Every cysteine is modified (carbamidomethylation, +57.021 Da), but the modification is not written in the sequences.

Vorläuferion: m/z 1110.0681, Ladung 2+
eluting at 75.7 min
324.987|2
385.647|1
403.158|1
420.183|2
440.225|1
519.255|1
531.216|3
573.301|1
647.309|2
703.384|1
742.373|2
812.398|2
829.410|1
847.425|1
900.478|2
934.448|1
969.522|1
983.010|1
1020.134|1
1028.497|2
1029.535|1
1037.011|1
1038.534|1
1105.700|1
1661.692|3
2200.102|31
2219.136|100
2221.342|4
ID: QGAYQVTVSIGLDQIQHSFK
Chance of being right: 90%
Next best: none
Modifications: none | Formula: C99H155N27O31 | Explained intensity: 69% | Measured neutral mass: 2218.122 Da | Stretches of unproven order: Q1-Y4, Q5-V6, T7-V8, I10-F19
Explained peaks: 2219.14: parent; 531.22: b5-NH3; 1028.50: b19-NH3++; 900.48: y16++; 647.31: b6; 420.18: b4; 742.37: y6-NH3; 934.45: b9; 829.41: b8-H2O; 1037.01: b19++; 403.16: b4-NH3; 847.43: b8; 1029.54: b10-H2O

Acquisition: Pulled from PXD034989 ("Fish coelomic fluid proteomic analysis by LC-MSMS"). Digestion: trypsin. Instrument for these spectra: timsTOF Pro.